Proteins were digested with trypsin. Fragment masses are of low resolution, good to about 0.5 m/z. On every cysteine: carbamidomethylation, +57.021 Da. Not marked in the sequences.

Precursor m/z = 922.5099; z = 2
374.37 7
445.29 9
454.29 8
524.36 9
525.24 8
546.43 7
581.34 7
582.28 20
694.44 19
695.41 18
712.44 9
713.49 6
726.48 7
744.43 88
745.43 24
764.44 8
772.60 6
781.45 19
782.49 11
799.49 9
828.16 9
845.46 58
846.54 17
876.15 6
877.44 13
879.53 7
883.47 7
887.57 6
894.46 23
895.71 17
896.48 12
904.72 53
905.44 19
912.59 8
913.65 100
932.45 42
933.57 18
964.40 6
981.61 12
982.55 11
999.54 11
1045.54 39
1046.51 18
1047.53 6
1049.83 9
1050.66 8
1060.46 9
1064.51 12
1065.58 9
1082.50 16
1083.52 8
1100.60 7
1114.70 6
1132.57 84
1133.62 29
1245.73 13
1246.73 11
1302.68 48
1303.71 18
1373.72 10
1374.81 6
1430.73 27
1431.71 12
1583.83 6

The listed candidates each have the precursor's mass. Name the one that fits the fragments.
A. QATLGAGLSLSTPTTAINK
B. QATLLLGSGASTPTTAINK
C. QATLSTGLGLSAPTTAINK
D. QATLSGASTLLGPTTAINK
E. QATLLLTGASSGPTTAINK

The peptide is QATLGAGLSLSTPTTAINK (A). The b and y ion matches total 19 for A, 13 for B, 8 for C, 8 for D and 9 for E.

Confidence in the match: almost certain
Assignments: 374.37 y3, 445.29 y4, 454.29 b5-17, 524.36 b6-18, 546.43 y5, 581.34 b7-18, 582.28 b7-17, 694.44 b8-18, 712.44 b8, 726.48 y7-18, 744.43 y7, 745.43 y7 isotope, 772.60 y16^2+, 781.45 b9-18, 782.49 b9-18 isotope, 799.49 b9, 845.46 y8, 846.54 y8 isotope, 894.46 b10-18, 912.59 b10, 913.65 precursor-18^2+, 932.45 y9, 933.57 y9 isotope, 999.54 b11, 1045.54 y10, 1046.51 y10 isotope, 1082.50 b12-18, 1100.60 b12, 1114.70 y11-18, 1132.57 y11, 1133.62 y11 isotope, 1245.73 y12, 1246.73 y12 isotope, 1302.68 y13, 1303.71 y13 isotope, 1373.72 y14, 1374.81 y14 isotope, 1430.73 y15, 1431.71 y15 isotope, 1583.83 b17